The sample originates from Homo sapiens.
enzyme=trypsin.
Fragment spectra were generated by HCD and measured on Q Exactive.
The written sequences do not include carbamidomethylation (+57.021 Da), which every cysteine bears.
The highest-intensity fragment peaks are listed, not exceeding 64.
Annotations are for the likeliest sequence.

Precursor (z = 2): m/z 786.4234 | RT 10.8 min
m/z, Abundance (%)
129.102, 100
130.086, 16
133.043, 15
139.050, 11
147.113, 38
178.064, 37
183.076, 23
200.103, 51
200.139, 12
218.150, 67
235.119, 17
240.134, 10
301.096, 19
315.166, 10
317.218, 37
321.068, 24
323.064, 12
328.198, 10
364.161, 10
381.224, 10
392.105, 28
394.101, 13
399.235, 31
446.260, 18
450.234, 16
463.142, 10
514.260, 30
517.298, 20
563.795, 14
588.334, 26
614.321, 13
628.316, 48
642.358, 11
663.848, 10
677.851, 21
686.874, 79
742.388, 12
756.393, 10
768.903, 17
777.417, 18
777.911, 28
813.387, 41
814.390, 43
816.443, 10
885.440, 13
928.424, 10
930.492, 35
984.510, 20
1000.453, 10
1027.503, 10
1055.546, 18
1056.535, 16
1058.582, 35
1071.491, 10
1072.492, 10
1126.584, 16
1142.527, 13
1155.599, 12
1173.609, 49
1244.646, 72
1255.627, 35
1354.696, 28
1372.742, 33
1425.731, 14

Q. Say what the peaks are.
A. {"y1-H2O": 129.10, "y1-NH3": 130.09, "y1": 147.11, "b2-NH3": 183.08, "b2": 200.10, "y2-H2O": 200.14, "y2": 218.15, "internal-KAD": 315.17, "y3": 317.22, "b3": 328.20, "b4-H2O": 381.22, "b4": 399.24, "y4": 446.26, "b5": 514.26, "y5": 517.30, "b11++": 563.80, "y6": 588.33, "b12++": 628.32, "b6": 642.36, "b13++": 677.85, "y13++": 686.87, "y14-NH3++": 742.39, "b7": 756.39, "precursor-H2O++": 777.42, "precursor-NH3++": 777.91, "y8": 816.44, "b8": 885.44, "y9": 930.49, "b9": 984.51, "b10": 1055.55, "y10": 1058.58, "b11": 1126.58, "y11-H2O": 1155.60, "y11": 1173.61, "y12": 1244.65, "b12": 1255.63, "b13": 1354.70, "y13": 1372.74, "b14": 1425.73}

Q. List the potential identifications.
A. AQKADKNEVAAEVAK, probability 99%